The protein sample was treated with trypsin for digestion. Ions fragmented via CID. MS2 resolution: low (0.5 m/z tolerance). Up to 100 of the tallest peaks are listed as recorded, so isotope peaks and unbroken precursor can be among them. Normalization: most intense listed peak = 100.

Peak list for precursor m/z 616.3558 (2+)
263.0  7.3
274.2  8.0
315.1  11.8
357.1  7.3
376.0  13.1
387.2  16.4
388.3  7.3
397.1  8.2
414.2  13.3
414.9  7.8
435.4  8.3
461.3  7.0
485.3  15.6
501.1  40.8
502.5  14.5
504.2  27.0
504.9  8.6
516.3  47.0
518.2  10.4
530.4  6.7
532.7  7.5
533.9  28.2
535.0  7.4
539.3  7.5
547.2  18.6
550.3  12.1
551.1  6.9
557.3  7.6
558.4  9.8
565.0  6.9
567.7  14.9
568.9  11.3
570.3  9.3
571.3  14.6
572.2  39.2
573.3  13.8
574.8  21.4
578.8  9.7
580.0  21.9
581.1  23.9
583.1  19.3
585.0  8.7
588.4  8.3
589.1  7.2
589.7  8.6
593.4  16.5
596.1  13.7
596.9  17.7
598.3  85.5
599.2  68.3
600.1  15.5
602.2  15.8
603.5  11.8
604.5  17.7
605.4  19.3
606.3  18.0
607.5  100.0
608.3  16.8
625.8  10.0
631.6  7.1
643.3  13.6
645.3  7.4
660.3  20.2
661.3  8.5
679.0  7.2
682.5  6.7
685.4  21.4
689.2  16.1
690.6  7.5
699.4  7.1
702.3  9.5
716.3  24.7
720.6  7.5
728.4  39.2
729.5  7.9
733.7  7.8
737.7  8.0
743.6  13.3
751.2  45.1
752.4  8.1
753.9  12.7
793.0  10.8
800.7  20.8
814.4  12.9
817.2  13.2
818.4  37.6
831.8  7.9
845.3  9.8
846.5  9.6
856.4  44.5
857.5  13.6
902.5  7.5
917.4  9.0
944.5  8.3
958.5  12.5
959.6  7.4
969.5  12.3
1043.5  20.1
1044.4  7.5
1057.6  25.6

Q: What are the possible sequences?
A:
1) FDIGALVELVR, confident

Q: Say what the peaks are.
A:
607.5,p-H2O++
516.3,y4
856.4,y8
728.4,y6
504.2,b5
1057.6,b10
716.3,b7
387.2,y3
485.3,y9++
857.5,y8 iso1
376.0,b3
958.5,b9
969.5,y9
274.2,y2
729.5,y6 iso1
959.6,b9 iso1
263.0,b2

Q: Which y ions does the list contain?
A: y2, y3, y4, y6, y8 and y9.

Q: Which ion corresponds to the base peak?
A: Assignment for m/z 607.5: p-H2O++, i.e. the whole peptide after loss of water.